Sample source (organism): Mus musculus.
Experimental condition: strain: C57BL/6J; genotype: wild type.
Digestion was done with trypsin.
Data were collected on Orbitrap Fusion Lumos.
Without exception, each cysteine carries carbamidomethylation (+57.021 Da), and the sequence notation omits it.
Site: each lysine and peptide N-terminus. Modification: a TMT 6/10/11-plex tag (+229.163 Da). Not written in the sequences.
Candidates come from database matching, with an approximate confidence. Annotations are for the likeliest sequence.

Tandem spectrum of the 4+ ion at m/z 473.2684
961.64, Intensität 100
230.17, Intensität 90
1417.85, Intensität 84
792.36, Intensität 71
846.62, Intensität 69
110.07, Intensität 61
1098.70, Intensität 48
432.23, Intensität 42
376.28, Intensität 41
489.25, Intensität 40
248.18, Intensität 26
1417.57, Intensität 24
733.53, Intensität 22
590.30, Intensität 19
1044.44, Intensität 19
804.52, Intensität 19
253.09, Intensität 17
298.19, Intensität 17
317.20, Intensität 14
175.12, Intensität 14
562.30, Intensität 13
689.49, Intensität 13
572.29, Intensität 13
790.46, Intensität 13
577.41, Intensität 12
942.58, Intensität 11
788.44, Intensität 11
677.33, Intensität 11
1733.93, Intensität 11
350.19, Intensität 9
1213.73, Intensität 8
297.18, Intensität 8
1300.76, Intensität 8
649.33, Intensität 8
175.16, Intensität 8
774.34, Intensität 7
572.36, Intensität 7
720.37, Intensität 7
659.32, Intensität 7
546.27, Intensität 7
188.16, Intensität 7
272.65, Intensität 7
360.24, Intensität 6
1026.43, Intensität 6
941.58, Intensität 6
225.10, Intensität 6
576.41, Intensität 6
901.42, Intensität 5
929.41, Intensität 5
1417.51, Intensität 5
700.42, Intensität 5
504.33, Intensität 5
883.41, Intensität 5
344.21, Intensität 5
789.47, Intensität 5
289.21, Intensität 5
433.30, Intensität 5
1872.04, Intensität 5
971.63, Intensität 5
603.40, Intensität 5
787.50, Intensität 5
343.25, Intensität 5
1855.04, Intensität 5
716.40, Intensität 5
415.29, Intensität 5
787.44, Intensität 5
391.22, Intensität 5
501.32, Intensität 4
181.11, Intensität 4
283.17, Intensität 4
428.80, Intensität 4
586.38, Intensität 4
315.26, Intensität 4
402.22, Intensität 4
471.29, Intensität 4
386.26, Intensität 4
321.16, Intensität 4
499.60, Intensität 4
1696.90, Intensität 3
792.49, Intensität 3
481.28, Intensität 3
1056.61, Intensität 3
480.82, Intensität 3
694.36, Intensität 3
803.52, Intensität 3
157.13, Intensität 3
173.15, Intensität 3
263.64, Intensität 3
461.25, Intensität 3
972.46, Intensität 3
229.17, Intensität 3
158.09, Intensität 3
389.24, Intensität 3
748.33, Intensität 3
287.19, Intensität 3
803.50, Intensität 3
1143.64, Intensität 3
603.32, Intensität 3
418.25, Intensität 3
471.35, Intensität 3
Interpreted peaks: y1 = 376.28 | y2 = 733.53 | y3 = 846.62 | y4 = 961.64 | y5 = 1098.70 | y6 = 1213.73 | y7 = 1300.76 | b1 = 317.20 | b2 = 432.23 | b3 = 489.25 | b4 = 590.30 | b5 = 677.33 | b6 = 792.36 | b7 = 929.41 | b8 = 1044.44 | b4-H2O = 572.29 | b5-H2O = 659.32 | b6-H2O = 774.34 | b8-H2O = 1026.43 | a1 = 289.21 | a3 = 461.25 | a4 = 562.30 | a5 = 649.33 | a7 = 901.42 | int. DH-CO = 225.10 | int. DH = 253.09 | int. LK = 471.35 | int. DLK = 586.38 | imm. H = 110.07 | tag ion = 230.17
First choice: SDGTSDHDLKK (confidence 99%)
Modifications: only the fixed ones
Share of listed intensity explained: 60%
Backbone bonds with an ion: 10 of 10